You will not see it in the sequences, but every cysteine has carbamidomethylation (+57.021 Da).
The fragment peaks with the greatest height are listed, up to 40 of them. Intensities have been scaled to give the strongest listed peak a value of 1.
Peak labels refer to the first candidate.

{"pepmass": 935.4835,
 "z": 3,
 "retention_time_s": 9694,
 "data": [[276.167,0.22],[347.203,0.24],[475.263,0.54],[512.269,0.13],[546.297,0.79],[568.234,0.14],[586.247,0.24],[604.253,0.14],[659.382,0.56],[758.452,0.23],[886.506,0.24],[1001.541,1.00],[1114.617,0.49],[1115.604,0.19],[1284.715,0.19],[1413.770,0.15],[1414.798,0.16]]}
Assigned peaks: 276.167 y2, 347.203 y3, 475.263 y4, 512.269 internal-PITAE, 546.297 y5, 586.247 b6-H2O, 604.253 b6, 659.382 y6, 758.452 y7, 886.506 y8, 1001.541 y9, 1114.617 y10, 1284.715 y12, 1413.770 y13
Possible peptides:
* TTQDGTPITAEYIEGLIDQVLAQATR, 0.90
Modified residues: none
Elemental formula: C121H198N32O44
Monoisotopic mass: 2803.4240 Da
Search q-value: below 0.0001
Precursor neutral mass: 2803.429 Da
Residues whose order the peaks leave open: T1-T6, P7-I13, G15-L16, T25-R26

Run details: Source species: Microbacterium sp. Sample conditions: strain: HG3. Proteins were digested with trypsin. Instrument | Q Exactive HF.